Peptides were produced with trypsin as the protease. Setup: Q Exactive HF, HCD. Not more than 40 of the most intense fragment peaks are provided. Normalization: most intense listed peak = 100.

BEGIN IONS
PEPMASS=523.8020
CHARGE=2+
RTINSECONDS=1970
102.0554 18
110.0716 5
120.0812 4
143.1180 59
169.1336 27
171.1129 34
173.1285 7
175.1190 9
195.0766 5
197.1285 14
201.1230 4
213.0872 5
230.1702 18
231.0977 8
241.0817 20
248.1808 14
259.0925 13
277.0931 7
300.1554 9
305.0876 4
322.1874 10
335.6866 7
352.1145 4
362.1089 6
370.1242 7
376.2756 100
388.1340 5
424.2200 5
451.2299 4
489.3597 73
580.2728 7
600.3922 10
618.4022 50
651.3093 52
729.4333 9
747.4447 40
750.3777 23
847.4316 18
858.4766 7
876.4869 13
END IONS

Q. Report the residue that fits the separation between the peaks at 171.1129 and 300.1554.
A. Gap 129.0425: glutamate (E), residue mass 129.0426.

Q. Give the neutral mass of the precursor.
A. 1045.589 Da; that is (m/z − 1.00728) times 2.

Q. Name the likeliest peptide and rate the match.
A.
1) GLEEELK(tmt), 99%

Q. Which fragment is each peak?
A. {"imm E": 102.0554, "a2": 143.1180, "b2": 171.1129, "intact tag": 230.1702, "internal EE-CO": 231.0977, "internal EE-H2O": 241.0817, "internal EE": 259.0925, "b3": 300.1554, "internal EEE-H2O": 370.1242, "y1": 376.2756, "internal EEE": 388.1340, "y2": 489.3597, "y3-H2O": 600.3922, "y3": 618.4022, "y4-H2O": 729.4333, "y4": 747.4447, "y5-H2O": 858.4766, "y5": 876.4869}